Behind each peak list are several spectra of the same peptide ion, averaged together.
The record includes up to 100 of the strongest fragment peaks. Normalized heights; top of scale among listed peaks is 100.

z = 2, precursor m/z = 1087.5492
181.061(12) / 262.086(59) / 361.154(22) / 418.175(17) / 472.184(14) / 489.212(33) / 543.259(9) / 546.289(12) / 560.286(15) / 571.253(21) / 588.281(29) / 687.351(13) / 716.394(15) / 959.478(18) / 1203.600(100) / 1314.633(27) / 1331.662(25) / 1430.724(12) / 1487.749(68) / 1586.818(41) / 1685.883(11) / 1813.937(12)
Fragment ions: b(2)+ = 262.086, b(3)+ = 361.154, b(4)+ = 418.175, b(5)-NH3+ = 472.184, b(5)+ = 489.212, y(6)+ = 546.289, a(6)+ = 560.286, b(6)-NH3+ = 571.253, b(6)+ = 588.281, b(7)+ = 687.351, y(8)+ = 716.394, y(11)+ = 959.478, y(13)+ = 1203.600, y(14)-NH3+ = 1314.633, y(14)+ = 1331.662, y(15)+ = 1430.724, y(16)+ = 1487.749, y(17)+ = 1586.818, y(18)+ = 1685.883, y(20)+ = 1813.937
Top hit: NM(+15.99)VGAVVGVQPFGGEGLSGTGPK
Assignment confidence: very high, 99%
Share of listed intensity explained: 96% | Bonds covered: 12 of 22 | Species: Escherichia coli | Order taken from the database: N1-M2, P11-F12, G13-E15, G16-L17, S18-K23

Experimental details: The sample originates from Escherichia coli. These are HCD spectra.